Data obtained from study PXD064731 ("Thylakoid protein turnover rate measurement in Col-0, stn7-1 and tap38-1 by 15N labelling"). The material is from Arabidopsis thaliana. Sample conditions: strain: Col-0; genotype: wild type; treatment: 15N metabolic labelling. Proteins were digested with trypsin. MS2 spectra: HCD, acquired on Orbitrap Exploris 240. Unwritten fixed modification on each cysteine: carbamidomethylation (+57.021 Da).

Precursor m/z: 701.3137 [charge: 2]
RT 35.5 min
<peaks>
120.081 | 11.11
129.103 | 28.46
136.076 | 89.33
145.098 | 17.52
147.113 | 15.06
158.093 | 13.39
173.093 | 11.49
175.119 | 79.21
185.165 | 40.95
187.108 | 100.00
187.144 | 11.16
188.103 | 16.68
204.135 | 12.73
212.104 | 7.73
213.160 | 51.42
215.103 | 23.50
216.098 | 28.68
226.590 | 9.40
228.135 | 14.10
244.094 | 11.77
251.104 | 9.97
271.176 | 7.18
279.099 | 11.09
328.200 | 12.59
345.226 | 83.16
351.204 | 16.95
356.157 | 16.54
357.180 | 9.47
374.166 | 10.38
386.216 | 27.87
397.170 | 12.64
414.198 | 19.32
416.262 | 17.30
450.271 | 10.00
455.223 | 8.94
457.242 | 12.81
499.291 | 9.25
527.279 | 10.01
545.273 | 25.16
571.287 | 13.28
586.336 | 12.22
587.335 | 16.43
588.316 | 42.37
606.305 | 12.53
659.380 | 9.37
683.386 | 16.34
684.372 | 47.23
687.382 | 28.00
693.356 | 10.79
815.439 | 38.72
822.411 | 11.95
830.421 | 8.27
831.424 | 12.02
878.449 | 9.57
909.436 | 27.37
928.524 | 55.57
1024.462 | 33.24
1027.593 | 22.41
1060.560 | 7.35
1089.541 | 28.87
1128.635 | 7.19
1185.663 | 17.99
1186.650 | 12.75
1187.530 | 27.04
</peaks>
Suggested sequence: DVYDSENEVGFK
P(correct): 98%
Modifications: none | Elemental formula: C61H88N14O24 | Bond coverage: 8 of 11 | Source protein: (thale cress) hypothetical protein (At3g22210, A0A654F9L2) | Residues: 37-48
Annotated peaks:
m/z 147.113: y1
m/z 351.204: y3
m/z 450.271: y4
m/z 693.356: y6
m/z 822.411: y7
m/z 909.436: y8
m/z 455.223: y8^2
m/z 1024.462: y9
m/z 1187.530: y10
m/z 215.103: b2
m/z 129.103: y1-18
m/z 187.108: a2
m/z 120.081: immonium F
m/z 136.076: immonium Y